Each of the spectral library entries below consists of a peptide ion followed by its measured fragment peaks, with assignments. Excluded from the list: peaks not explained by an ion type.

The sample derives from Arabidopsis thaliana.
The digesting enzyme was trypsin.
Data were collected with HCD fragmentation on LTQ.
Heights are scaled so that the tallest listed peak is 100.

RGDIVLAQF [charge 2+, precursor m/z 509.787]
moz=120.081 rel=100 label=immonium F
moz=654.393 rel=74 label=b6
moz=541.309 rel=64 label=b5
moz=166.086 rel=57 label=y1
moz=725.429 rel=41 label=b7
moz=276.134 rel=30 label=y2-H2O
moz=277.116 rel=29 label=y2-NH3
moz=101.071 rel=24 label=immonium Q
moz=853.486 rel=23 label=b8
moz=626.397 rel=21 label=a6
moz=697.437 rel=17 label=a7
moz=442.240 rel=14 label=b4
moz=329.155 rel=11 label=b3
moz=825.491 rel=11 label=a8
moz=348.155 rel=10 label=y3-NH3
moz=327.700 rel=8 label=b6++
moz=513.314 rel=8 label=a5
moz=294.143 rel=7 label=y2
moz=313.186 rel=5 label=internal-LAQ
moz=354.213 rel=4 label=b7-H2O++
moz=262.149 rel=4 label=b5-H2O++
Confidence: 99%

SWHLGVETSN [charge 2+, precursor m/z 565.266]
moz=133.061 rel=100 label=y1
moz=411.176 rel=38 label=b3
moz=220.092 rel=37 label=y2
moz=203.066 rel=22 label=y2-NH3
moz=110.071 rel=18 label=immonium H
moz=680.350 rel=18 label=b6
moz=809.389 rel=17 label=b7
moz=581.282 rel=16 label=b5
moz=524.260 rel=16 label=b4
moz=129.102 rel=12 label=internal-GV-CO
moz=189.087 rel=10 label=internal-TS
moz=892.425 rel=9 label=b8-H2O
moz=393.166 rel=8 label=b3-H2O
moz=251.149 rel=8 label=internal-HL
moz=102.055 rel=7 label=immonium E
moz=202.082 rel=7 label=y2-H2O
moz=652.353 rel=7 label=a6
moz=143.117 rel=7 label=internal-LG-CO
moz=171.112 rel=7 label=internal-LG
moz=246.123 rel=6 label=a2
moz=321.138 rel=6 label=y3
moz=171.075 rel=6 label=internal-TS-H2O
moz=407.238 rel=5 label=internal-HLGV
moz=405.199 rel=4 label=b7++
moz=781.401 rel=4 label=a7
moz=223.154 rel=3 label=internal-HL-CO
moz=161.092 rel=3 label=internal-TS-CO
moz=274.117 rel=3 label=b2
moz=387.188 rel=3 label=internal-GVET
moz=157.096 rel=3 label=internal-GV
moz=159.091 rel=3 label=immonium W
Confidence: 99%

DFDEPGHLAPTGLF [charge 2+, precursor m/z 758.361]
moz=120.081 rel=100 label=immonium F
moz=235.107 rel=62 label=a2
moz=166.086 rel=58 label=y1
moz=982.423 rel=41 label=b9
moz=476.262 rel=32 label=internal-PGHLA
moz=263.103 rel=29 label=b2
moz=534.296 rel=25 label=y5
moz=378.129 rel=23 label=b3
moz=1237.548 rel=21 label=b12
moz=911.385 rel=19 label=b8
moz=256.128 rel=16 label=internal-PTG
moz=369.214 rel=16 label=internal-PTGL
moz=238.119 rel=15 label=internal-PTG-H2O
moz=279.170 rel=15 label=y2
moz=110.071 rel=14 label=immonium H
moz=1009.549 rel=13 label=y10
moz=798.298 rel=11 label=b7
moz=405.223 rel=9 label=internal-PGHL
moz=292.138 rel=9 label=internal-PGH
moz=102.055 rel=8 label=immonium E
moz=327.167 rel=8 label=internal-APTG
Confidence: 99%

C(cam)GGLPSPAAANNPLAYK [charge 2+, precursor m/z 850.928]
moz=275.081 rel=100 label=b3
moz=360.170 rel=37 label=a4
moz=1313.686 rel=35 label=y13
moz=565.305 rel=21 label=y11++
moz=388.164 rel=18 label=b4
moz=1129.600 rel=15 label=y11
moz=218.060 rel=15 label=b2
moz=591.352 rel=8 label=y5
moz=657.347 rel=7 label=y13++
moz=310.176 rel=6 label=y2
moz=147.113 rel=6 label=y1
moz=890.474 rel=6 label=y8
moz=961.509 rel=6 label=y9
moz=136.076 rel=6 label=immonium Y
moz=185.092 rel=5 label=internal-PS
moz=129.102 rel=5 label=y1-H2O
moz=207.113 rel=4 label=internal-AY-CO
moz=235.108 rel=4 label=internal-AY
moz=381.215 rel=4 label=y3
moz=819.431 rel=4 label=y7
moz=157.097 rel=4 label=internal-PS-CO
moz=705.398 rel=4 label=y6
moz=133.043 rel=3 label=a1
moz=1216.633 rel=3 label=y12
moz=572.249 rel=3 label=b6
moz=353.182 rel=3 label=internal-PSPA
moz=169.098 rel=3 label=internal-PA
moz=1296.656 rel=3 label=y13-NH3
moz=130.087 rel=3 label=y1-NH3
moz=544.255 rel=2 label=a6
moz=1032.558 rel=2 label=y10
moz=539.259 rel=2 label=internal-PAAANN
moz=311.174 rel=2 label=internal-PAAA
moz=240.134 rel=2 label=internal-PAA
moz=554.240 rel=2 label=b6-H2O
moz=608.817 rel=2 label=y12++
moz=183.149 rel=2 label=internal-LP-CO
moz=485.221 rel=2 label=b5
moz=495.253 rel=2 label=internal-PSPAAA
moz=228.135 rel=1 label=internal-GGL
moz=211.144 rel=1 label=internal-LP
moz=212.103 rel=1 label=internal-NP
moz=370.155 rel=1 label=b4-H2O
moz=167.082 rel=1 label=internal-PS-H2O
moz=648.340 rel=1 label=y13-H2O++
moz=1295.682 rel=1 label=y13-H2O
moz=141.103 rel=1 label=internal-PA-CO
moz=842.421 rel=1 label=prec-NH3++
Confidence: 99%

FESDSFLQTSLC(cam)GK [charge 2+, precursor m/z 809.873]
moz=120.081 rel=100 label=immonium F
moz=249.123 rel=92 label=a2
moz=187.108 rel=68 label=y2-NH3
moz=277.118 rel=64 label=b2
moz=364.163 rel=42 label=y3
moz=665.327 rel=37 label=y6
moz=906.469 rel=34 label=y8
moz=147.113 rel=31 label=y1
moz=793.381 rel=26 label=y7
moz=204.134 rel=24 label=y2
moz=129.102 rel=22 label=y1-H2O
moz=564.279 rel=22 label=y5
moz=1342.632 rel=22 label=y12
moz=776.361 rel=20 label=y7-NH3
moz=130.086 rel=16 label=y1-NH3
moz=1053.538 rel=15 label=y9
moz=477.249 rel=14 label=y4
moz=1140.566 rel=14 label=y10
moz=102.055 rel=12 label=immonium E
moz=290.097 rel=11 label=internal-SDS
moz=775.370 rel=9 label=y7-H2O
moz=346.139 rel=8 label=b3-H2O
moz=272.086 rel=8 label=internal-SDS-H2O
moz=479.176 rel=7 label=b4
Confidence: 99%